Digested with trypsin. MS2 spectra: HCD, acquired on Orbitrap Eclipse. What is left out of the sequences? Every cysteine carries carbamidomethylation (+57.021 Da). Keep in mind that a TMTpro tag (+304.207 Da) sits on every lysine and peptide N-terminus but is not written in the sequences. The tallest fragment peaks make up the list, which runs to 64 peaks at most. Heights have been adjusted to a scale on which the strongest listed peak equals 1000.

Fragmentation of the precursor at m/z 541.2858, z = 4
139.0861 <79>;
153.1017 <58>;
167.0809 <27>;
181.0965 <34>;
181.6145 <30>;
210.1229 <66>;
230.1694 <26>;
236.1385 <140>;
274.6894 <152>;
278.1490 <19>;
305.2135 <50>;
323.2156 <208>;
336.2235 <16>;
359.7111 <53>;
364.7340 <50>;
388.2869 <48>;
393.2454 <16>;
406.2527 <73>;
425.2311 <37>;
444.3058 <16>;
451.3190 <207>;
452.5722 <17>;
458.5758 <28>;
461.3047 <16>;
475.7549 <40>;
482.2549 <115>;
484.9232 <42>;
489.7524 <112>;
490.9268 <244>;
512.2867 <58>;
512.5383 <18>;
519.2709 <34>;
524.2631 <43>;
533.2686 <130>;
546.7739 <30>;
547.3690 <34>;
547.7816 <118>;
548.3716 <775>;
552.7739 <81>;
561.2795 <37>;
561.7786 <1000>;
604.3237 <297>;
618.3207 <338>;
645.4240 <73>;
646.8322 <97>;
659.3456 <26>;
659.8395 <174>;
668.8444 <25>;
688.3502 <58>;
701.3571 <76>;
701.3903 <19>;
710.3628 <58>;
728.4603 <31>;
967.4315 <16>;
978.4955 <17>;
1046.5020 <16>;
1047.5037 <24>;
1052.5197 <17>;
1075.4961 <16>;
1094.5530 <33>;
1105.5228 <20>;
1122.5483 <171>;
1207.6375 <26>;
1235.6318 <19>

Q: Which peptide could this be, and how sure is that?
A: {"RQEMESGITT[+79.9663]PPK": "95%", "RQEMESGIT[+79.9663]TPPK": "5%"}
Positional isomers that this scan does not fully resolve.

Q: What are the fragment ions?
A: y(2)^2 = 274.6894; whole tag = 305.2135; y(3)^2 = 323.2156; b(3)^2 = 359.7111; y(4)-98^2 = 364.7340; b(4)^2 = 425.2311; y(1) = 451.3190; b(5)^2 = 489.7524; b(6)-18^2 = 524.2631; b(6)^2 = 533.2686; y(2) = 548.3716; b(7)-18^2 = 552.7739; b(7)^2 = 561.7786; b(8)^2 = 618.3207; y(3) = 645.4240; b(9)-18^2 = 659.8395; b(9)^2 = 668.8444; b(3)-17 = 701.3903; b(10)-98^2 = 710.3628; y(4)-98 = 728.4603; b(5) = 978.4955; a(7) = 1094.5530; b(7)-17 = 1105.5228; b(7) = 1122.5483; a(8) = 1207.6375; b(8) = 1235.6318

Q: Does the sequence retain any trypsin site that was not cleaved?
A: 1 (after R1).